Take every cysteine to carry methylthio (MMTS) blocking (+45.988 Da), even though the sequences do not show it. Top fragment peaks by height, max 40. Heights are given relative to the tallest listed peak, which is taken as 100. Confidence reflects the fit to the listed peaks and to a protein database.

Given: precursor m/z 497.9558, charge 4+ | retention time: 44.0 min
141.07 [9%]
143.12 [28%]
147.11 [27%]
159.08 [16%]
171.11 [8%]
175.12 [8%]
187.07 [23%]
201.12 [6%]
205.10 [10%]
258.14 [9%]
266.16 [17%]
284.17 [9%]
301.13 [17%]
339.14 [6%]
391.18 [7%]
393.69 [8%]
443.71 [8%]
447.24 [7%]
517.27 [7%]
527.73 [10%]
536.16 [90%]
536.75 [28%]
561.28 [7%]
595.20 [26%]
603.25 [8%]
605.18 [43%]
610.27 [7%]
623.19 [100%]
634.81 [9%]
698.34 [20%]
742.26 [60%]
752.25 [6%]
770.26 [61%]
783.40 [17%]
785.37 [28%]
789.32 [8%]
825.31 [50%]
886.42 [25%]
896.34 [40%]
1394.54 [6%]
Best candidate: CRDDSFFGETSHNYHK (firm, 99%)
Modified residues: only the fixed ones
Theoretical neutral mass: 1987.7941 Da
Mass error: -0.0 ppm
Share of listed intensity explained: 73%
From protein: Matrin-3 (MATR3, P43243)
Residues: 230-245
Protein's organism: Homo sapiens
Observed mass: 1987.794 Da
Order not shown by the fragments: C1-D4, G8-E9
Ion assignments: 147.11 y1; 284.17 y2; 447.24 y3; 561.28 y4; 698.34 y5; 785.37 y6; 886.42 y7; 443.71 y7^2; 536.75 y9^2; 610.27 y10^2; 536.16 b4; 623.19 b5; 770.26 b6; 266.16 y2-18; 527.73 y9-18^2; 605.18 b5-18; 752.25 b6-18; 595.20 a5; 742.26 a6; 159.08 GE-28 internal; 187.07 GE internal; 205.10 FG internal; 301.13 YH internal

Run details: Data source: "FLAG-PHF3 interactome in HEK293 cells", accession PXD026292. The biological source of the sample is Homo sapiens. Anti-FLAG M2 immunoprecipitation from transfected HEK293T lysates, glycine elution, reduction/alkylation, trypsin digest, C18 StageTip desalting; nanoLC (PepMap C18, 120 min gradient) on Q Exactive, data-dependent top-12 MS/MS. Recorded for this sample: strain: HEK293T; material: cells (anti-FLAG immunoprecipitate); time: 48 h after transfection; extract: glycine eluate, trypsin digest. The protein sample was treated with trypsin for digestion. Fragmentation: HCD; instrument: Q Exactive.